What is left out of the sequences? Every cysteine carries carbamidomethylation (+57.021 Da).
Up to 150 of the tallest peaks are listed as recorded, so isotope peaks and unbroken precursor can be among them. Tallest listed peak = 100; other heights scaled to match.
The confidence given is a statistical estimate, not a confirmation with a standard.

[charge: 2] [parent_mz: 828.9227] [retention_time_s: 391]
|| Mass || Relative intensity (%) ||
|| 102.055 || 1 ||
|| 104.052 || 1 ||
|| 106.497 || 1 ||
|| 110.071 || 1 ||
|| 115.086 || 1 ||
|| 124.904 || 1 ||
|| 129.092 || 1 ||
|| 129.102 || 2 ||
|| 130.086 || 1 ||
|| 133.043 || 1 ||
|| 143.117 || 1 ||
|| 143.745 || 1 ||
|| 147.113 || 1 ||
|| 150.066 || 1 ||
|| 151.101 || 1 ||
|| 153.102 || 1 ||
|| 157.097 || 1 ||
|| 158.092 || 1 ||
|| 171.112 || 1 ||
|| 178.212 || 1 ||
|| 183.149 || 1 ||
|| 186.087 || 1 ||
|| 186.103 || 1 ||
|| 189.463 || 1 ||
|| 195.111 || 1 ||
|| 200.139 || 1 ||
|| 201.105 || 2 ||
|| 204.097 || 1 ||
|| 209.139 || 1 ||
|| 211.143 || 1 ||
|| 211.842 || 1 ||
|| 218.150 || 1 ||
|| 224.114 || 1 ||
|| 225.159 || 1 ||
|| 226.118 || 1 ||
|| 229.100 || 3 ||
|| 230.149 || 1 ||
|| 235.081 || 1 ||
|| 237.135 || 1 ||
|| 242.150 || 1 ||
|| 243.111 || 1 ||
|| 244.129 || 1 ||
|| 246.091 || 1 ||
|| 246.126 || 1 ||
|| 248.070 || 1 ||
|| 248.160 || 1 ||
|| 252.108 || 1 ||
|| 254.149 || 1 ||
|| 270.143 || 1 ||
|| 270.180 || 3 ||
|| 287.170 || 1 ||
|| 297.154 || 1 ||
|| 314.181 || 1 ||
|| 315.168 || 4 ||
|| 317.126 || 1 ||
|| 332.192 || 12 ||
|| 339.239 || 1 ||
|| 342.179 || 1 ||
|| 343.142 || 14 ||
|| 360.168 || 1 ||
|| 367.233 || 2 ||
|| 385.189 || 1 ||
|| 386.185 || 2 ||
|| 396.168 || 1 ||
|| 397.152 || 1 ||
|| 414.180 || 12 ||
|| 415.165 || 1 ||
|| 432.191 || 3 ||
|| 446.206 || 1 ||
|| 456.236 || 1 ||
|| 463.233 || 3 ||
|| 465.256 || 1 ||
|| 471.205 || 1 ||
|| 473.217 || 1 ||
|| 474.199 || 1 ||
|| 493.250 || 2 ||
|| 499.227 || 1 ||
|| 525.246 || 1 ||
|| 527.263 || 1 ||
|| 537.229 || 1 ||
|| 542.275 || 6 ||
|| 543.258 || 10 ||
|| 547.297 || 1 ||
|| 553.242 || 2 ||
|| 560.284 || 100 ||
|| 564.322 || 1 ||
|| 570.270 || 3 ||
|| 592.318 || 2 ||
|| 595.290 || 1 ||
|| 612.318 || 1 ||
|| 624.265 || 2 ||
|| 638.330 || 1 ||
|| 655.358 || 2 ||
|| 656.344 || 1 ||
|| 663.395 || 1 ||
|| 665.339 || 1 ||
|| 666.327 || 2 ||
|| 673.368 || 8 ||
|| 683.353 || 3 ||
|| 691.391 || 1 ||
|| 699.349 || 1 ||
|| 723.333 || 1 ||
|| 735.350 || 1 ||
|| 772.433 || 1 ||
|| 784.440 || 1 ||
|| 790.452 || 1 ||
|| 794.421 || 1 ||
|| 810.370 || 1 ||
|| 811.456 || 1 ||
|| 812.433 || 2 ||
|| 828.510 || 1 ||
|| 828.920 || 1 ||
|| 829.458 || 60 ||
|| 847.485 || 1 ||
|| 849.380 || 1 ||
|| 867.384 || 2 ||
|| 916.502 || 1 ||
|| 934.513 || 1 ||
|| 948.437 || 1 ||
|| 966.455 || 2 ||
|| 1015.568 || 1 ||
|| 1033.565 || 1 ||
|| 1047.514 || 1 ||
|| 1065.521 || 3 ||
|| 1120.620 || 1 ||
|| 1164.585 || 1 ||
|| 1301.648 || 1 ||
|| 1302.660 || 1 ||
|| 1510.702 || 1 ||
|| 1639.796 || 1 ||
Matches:
#1 GLANHVVVGSVSCETK: 90%
PTMs: only the fixed ones; Molecular formula: C69H117N21O24S; Cleavages seen: 13 of 15; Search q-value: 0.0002; Neutral mass: 1655.831 Da
Matched peaks: 102.055 E immonium, 110.071 H immonium, 129.102 y1-H2O, 130.086 y1-NH3, 133.043 C(cam) immonium, 143.117 a2, 147.113 y1, 153.102 b2-H2O, 171.112 b2, 230.149 y2-H2O, 242.150 b3, 248.160 y2, 465.256 a5, 493.250 b5, 537.229 y4, 564.322 a6, 592.318 b6, 624.265 y5, 663.395 a7, 691.391 b7, 699.349 y13-H2O++, 723.333 y6, 735.350 y14-NH3++, 790.452 b8, 810.370 y7, 828.920 precursor++, 849.380 y8-H2O, 867.384 y8, 916.502 b10-H2O, 934.513 b10, 948.437 y9-H2O, 966.455 y9, 1015.568 b11-H2O, 1033.565 b11, 1047.514 y10-H2O, 1065.521 y10, 1164.585 y11, 1301.648 y12, 1302.660 y12 13C

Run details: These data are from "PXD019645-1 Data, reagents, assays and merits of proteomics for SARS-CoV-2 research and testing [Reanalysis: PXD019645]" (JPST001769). Protein digestion was performed with trypsin. The mass spectrometer used for acquisition was Orbitrap Fusion Lumos.